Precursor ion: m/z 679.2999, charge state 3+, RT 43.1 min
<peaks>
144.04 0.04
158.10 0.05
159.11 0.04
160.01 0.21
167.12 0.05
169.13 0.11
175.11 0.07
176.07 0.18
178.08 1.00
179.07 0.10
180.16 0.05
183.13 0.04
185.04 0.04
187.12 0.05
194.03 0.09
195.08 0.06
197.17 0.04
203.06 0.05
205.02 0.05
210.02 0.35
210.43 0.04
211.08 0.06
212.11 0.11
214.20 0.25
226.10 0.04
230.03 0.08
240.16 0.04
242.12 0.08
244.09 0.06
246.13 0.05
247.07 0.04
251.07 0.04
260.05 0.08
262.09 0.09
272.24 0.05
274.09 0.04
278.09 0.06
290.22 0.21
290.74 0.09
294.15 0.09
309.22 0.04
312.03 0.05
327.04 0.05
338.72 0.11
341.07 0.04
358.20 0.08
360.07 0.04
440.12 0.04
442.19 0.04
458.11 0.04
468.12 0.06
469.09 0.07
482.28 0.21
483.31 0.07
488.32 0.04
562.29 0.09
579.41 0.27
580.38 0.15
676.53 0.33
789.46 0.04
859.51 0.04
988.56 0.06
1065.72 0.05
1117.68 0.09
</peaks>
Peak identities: 175.11 y1 +R, 272.24 y2 +P, 482.28 y4 +PL, 242.12 y4²⁺, 579.41 y5 +P, 290.22 y5²⁺, 676.53 y6 +P, 338.72 y6²⁺, 230.03 b2 +[Carbamidomethyl]-GD, 358.20 b3 +Q, 158.10 y1-NH3, 562.29 y5-NH3, 212.11 b2-H2O, 341.07 b3-NH3, 483.31 y4 M+1
Ranked matches:
  [Carbamidomethyl]-GDQPAASDSDDDEPPPLPR (35%)

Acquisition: Enzymatic digestion was performed using trypsin. Fragmentation used: HCD. Fragment m/z values are accurate only to about 0.5.